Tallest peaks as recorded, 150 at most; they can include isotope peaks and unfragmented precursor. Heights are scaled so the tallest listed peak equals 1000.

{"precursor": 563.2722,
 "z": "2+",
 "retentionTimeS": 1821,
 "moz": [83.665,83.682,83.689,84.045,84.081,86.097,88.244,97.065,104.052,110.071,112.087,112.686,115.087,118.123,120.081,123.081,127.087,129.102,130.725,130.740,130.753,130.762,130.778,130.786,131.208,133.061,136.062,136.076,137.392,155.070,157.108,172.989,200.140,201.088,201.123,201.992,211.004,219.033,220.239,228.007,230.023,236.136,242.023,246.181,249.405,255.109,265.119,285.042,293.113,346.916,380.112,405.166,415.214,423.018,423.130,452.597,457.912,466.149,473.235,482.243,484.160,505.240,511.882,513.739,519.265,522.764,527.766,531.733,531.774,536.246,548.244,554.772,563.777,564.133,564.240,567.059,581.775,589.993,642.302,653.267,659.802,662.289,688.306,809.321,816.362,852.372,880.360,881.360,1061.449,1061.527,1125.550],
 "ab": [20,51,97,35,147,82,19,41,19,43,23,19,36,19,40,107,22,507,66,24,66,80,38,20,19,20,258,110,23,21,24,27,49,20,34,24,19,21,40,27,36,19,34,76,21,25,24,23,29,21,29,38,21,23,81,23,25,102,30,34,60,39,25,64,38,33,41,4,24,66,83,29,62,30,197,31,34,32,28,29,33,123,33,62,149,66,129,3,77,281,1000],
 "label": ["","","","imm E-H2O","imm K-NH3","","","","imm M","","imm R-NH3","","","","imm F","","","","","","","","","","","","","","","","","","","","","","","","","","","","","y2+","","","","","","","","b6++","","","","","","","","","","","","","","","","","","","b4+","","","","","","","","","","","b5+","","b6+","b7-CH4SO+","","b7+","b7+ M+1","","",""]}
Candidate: REFDNM(ox)AKV, fairly confident
Modified residues: oxidation on M6
Theoretical neutral mass: 1124.5284 Da
Explained intensity: 16%
Backbone bonds with an ion: 4 of 8
Organism: Homo sapiens
Precursor neutral mass: 1124.530 Da

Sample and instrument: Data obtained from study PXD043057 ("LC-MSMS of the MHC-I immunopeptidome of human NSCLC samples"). The sample is from Homo sapiens. The sample: material: lung tumor tissue; clinical group: non-small cell lung carcinoma; extract: MHC class I immunoprecipitation (W6/32), eluted peptides. Take into account that no protease digestion was applied to these peptides. The spectra were recorded on orbitrap.